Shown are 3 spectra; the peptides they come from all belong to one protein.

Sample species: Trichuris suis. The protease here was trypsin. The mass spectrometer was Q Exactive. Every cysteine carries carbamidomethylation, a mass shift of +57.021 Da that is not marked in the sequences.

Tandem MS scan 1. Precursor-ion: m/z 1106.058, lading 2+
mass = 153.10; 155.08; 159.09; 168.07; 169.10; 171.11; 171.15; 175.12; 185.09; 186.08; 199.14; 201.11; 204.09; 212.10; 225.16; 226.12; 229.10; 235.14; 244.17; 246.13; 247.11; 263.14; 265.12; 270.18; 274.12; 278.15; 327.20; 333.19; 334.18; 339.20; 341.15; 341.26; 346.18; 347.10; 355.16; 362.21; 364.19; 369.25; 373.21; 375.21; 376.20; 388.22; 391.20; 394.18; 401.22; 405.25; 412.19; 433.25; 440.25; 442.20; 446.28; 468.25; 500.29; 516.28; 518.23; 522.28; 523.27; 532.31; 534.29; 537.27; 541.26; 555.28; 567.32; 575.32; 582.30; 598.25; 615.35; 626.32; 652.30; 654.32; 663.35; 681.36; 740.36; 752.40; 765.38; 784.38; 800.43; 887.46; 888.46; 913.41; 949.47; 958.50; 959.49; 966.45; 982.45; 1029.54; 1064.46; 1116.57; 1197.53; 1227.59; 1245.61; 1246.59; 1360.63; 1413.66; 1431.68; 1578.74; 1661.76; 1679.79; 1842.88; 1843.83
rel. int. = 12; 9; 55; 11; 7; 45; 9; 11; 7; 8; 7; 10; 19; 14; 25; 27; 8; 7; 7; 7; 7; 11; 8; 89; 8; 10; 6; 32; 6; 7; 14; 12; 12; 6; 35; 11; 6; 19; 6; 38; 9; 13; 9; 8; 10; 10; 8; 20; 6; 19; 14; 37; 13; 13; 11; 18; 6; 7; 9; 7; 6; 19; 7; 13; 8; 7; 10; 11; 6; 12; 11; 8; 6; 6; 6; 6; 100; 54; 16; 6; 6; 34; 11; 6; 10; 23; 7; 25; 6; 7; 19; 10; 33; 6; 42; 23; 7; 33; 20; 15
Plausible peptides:
1. VAVVYTFADESAASPQEIWK: fairly high
Interpreted peaks: 333.19 y2, 446.28 y3, 575.32 y4, 800.43 y6, 887.46 y7, 958.50 y8, 1029.54 y9, 1116.57 y10, 1245.61 y11, 1360.63 y12, 1431.68 y13, 1578.74 y14, 1679.79 y15, 1842.88 y16, 171.11 b2, 270.18 b3, 369.25 b4, 532.31 b5, 1227.59 y11-H2O, 1413.66 y13-H2O, 1661.76 y15-H2O, 913.41 y16-NH3²⁺, 153.10 b2-H2O, 615.35 b6-H2O, 341.26 a4, 171.15 int VV-CO, 185.09 int SP, 199.14 int VV, 226.12 int PQ, 235.14 int VY-CO, 247.11 int YT-H2O, 263.14 int VY, 265.12 int YT, 346.18 int VYT-H2O, 355.16 int PQE, 362.21 int VVY, 364.19 int VYT, 394.18 int YTF-H2O, 412.19 int YTF, 433.25 int AVVY, 442.20 int SPQE, 468.25 int PQEI, 159.09 imm. W

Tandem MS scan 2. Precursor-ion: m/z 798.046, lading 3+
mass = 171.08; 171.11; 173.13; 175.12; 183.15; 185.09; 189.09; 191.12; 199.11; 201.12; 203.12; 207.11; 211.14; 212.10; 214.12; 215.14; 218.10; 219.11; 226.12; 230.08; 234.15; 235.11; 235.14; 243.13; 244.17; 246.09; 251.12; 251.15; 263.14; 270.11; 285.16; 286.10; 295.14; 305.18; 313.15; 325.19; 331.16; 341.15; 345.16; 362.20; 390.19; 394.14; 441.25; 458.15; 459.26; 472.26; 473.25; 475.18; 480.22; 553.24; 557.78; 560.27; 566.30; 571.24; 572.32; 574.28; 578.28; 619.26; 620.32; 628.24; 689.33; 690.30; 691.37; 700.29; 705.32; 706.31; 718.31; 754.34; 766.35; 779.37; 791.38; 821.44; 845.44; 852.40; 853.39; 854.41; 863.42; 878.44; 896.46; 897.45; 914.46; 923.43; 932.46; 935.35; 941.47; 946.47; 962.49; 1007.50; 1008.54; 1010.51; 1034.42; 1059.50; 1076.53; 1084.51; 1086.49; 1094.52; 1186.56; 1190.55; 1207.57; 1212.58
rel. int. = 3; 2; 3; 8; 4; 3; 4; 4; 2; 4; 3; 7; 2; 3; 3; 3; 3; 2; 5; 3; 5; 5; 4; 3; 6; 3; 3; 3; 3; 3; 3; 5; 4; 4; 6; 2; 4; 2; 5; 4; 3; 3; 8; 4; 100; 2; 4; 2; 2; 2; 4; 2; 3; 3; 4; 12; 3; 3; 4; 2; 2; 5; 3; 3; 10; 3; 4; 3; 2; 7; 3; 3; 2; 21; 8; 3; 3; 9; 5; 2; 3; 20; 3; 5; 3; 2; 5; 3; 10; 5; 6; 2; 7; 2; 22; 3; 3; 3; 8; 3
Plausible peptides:
1. TSDNGLFKVNMVYAFMDPGASK: high
Interpreted peaks: 234.15 y2, 305.18 y3, 362.20 y4, 459.26 y5, 574.28 y6, 705.32 y7, 852.40 y8, 923.43 y9, 1086.49 y10, 189.09 b2, 475.18 b5, 863.42 b8, 962.49 b9, 1076.53 b10, 1207.57 b11, 441.25 y5-H2O, 171.08 b2-H2O, 286.10 b3-H2O, 458.15 b5-NH3, 571.24 b6-NH3, 718.31 b7-NH3, 1059.50 b10-NH3, 1190.55 b11-NH3, 171.11 int GL, 191.12 int AF-CO, 207.11 int YA-CO, 214.12 int VN, 218.10 int NM-CO, 219.11 int AF, 226.12 int PGA, 230.08 int DN, 235.11 int YA, 235.14 int VY-CO, 246.09 int NM, 263.14 int VY, 270.11 int DPG, 285.16 int NGL, 313.15 int PGAS, 341.15 int DPGA, 345.16 int VNM, 473.25 int KVNM

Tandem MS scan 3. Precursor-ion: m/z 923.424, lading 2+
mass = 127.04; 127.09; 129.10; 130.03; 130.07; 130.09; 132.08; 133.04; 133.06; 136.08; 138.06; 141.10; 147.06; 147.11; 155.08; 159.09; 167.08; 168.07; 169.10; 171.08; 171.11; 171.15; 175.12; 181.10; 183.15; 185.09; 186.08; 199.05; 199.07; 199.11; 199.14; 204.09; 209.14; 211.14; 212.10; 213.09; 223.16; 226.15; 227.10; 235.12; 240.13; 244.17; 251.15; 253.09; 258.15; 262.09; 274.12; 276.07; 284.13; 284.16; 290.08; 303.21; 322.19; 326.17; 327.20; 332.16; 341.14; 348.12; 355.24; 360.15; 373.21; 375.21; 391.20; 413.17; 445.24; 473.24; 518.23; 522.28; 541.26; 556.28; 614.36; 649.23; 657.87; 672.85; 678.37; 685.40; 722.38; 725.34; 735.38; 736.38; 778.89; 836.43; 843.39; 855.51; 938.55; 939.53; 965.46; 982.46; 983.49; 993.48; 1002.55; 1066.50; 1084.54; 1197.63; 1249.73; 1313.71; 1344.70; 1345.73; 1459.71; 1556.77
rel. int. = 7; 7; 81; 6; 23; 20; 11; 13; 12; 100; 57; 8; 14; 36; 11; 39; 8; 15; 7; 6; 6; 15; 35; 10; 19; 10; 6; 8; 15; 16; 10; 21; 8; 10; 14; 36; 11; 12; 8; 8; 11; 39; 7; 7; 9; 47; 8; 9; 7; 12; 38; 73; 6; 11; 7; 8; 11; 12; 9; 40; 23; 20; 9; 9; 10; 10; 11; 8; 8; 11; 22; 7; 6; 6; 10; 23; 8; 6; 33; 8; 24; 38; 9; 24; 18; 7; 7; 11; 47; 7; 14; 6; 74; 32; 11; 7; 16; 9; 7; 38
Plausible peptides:
1. CEPDFLTFTGPYDKR: high
Interpreted peaks: 175.12 y1, 303.21 y2, 735.38 y6, 836.43 y7, 983.49 y8, 1084.54 y9, 1197.63 y10, 1344.70 y11, 672.85 y11²⁺, 1556.77 y13, 778.89 y13²⁺, 290.08 b2, 649.23 b5, 133.04 a1, 262.09 a2, 360.15 int PDF, 473.24 int PDFL, 136.08 imm. Y

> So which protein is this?
Major sperm protein (M513_10779, A0A085MYI8).

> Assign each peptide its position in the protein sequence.
CEPDFLTFTGPYDKR (9-23), TSDNGLFKVNMVYAFMDPGASK (44-65), VAVVYTFADESAASPQEIWK (86-105).

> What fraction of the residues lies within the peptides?
57 of 251 residues covered (23%).